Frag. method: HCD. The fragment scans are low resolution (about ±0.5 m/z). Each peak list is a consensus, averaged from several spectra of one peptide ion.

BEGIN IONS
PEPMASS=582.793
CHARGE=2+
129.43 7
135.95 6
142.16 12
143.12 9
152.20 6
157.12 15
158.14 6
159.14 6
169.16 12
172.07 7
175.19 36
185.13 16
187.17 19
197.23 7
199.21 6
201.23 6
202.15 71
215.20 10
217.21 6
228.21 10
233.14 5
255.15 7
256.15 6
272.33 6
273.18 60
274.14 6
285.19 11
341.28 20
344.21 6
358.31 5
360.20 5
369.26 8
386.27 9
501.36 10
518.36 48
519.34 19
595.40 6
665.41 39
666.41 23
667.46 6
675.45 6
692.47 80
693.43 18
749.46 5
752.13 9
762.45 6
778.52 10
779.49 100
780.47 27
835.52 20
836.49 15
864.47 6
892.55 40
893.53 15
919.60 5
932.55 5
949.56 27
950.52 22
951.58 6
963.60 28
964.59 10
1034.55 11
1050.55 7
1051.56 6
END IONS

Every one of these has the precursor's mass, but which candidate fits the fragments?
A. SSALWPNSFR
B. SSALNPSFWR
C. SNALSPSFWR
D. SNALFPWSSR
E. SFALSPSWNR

Select C (SNALSPSFWR). Matched b and y ions per candidate: 2 for A, 4 for B, 9 for C, 7 for D and 1 for E.

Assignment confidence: 0.99
Annotated peaks:
y6 779.49
y5 692.47
b2 202.15
b3 273.18
y7 892.55
y1 175.19
y8 963.60
y6+i 780.47
y5+i 693.43
b2-NH3 185.13
y7+i 893.53
y1-H2O 157.12
y8+i 964.59
b4 386.27
b4-NH3 369.26
b3-H2O 255.15
y2-NH3 344.21
y4 595.40
y6-NH3 762.45
y5-NH3 675.45
imm. W 159.14
a4 358.31